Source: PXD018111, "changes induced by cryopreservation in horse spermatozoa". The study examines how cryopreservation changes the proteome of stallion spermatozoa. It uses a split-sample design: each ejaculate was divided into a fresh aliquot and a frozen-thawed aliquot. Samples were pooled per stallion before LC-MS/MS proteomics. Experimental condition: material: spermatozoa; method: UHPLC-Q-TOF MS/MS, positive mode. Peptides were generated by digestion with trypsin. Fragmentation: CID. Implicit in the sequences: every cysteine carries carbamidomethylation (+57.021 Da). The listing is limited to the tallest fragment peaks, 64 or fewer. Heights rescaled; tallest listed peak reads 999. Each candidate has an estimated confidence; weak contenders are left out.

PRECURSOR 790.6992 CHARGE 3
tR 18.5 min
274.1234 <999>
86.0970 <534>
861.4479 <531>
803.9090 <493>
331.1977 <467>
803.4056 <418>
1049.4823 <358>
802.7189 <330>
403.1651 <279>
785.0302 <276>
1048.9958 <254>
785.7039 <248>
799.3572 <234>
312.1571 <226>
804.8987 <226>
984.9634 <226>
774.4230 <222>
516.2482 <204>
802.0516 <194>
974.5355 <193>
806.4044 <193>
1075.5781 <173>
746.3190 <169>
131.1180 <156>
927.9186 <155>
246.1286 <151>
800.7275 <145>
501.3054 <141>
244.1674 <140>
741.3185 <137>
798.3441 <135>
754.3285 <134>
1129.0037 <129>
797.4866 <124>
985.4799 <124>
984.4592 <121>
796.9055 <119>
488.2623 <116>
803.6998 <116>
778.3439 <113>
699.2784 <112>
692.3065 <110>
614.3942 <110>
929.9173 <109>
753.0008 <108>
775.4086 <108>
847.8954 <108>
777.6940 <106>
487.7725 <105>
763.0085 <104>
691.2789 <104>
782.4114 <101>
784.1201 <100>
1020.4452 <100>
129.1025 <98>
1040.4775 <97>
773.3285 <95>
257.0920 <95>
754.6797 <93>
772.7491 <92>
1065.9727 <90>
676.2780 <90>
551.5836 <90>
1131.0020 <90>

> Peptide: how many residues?
A total of 20 residues.

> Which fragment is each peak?
244.1674 y2 +PK; 331.1977 y3 +S; 501.3054 y5 +GL; 614.3942 y6 +I; 774.4230 y7 +C; 861.4479 y8 +S; 974.5355 y9 +L; 487.7725 y9++; 1075.5781 y10 +T; 847.8954 y15++; 927.9186 y16++ +C; 984.4592 y17++ +L; 1048.9958 y18++ +E; 1129.0037 y19++ +C; 753.0008 y19+++; 274.1234 b2 +IC; 403.1651 b3 +E; 516.2482 b4 +L; 676.2780 b5 +C; 1020.4452 b17++; 129.1025 y1-H2O; 1040.4775 y18-NH3++; 746.3190 b12-H2O++; 246.1286 a2; 785.0302 precursor-NH3+++; 86.0970 Imm-L/I; 984.9634 y17++ iso1

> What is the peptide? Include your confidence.
ICELCSCKDETLSCIGLSPK
Est. probability: 0.99